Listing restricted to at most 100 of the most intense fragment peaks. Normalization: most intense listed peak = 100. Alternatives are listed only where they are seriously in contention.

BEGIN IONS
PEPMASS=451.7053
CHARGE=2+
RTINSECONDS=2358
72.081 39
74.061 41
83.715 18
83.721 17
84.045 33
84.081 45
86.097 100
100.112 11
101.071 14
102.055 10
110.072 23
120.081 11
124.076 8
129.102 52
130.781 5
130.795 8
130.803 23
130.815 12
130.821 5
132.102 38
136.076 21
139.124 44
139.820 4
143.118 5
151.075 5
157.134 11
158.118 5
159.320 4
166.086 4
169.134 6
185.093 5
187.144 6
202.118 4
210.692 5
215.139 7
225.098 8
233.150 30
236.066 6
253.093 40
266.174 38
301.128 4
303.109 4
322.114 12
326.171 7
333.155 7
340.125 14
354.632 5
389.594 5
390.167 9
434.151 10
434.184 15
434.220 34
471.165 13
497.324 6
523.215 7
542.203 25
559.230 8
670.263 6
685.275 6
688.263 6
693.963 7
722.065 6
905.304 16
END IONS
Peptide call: DHSMAQTL, confident
Mods: none
Explained intensity: 40%
Organism: Homo sapiens
Observed mass: 901.396 Da
Residues the ladder does not order: D1-H2
Annotation: 74.061 [imm(T)], 84.045 [imm(Q-NH3)], 86.097 [imm(L/I)], 101.071 [imm(Q)], 110.072 [imm(H)], 132.102 [y1], 215.139 [y2-H2O], 225.098 [a2], 233.150 [y2], 253.093 [b2], 322.114 [b3-H2O], 340.125 [b3], 471.165 [b4], 542.203 [b5], 670.263 [b6]

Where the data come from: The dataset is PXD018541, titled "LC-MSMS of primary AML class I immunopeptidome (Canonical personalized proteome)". organism=Homo sapiens. Take into account that no protease digestion was applied to these peptides. What were the spectra measured on? Q Exactive HF.